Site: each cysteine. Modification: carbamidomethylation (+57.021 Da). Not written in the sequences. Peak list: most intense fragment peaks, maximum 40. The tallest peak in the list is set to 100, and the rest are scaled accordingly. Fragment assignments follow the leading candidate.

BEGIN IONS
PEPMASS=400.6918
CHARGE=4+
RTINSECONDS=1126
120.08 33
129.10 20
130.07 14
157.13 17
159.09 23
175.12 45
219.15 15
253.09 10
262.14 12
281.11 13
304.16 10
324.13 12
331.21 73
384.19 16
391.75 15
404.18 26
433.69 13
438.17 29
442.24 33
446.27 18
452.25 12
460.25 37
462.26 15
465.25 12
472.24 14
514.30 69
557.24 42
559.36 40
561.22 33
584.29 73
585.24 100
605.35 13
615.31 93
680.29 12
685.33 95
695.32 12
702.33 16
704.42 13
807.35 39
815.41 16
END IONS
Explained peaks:
331.21 y3
175.12 y1
807.35 b7
460.25 y4
442.24 y4-H2O
120.08 imm. F
404.18 b7 2+
159.09 imm. W
219.15 a2
Candidate: FVHNHGDFWEGVR
Match probability: 0.90
Modifications: none; Mass error: +0.1 ppm; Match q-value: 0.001

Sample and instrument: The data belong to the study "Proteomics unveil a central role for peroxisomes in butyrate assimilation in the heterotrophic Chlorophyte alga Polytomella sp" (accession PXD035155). The sample was sourced from Polytomella sp. SAG 198.80. Sample conditions: strain: SAG 198.80; material: cells; medium: HBP medium with butyrate (1 gC/L); time: exponential growth phase. Proteins were proteolysed with trypsin. The peptides were measured on Q Exactive HF.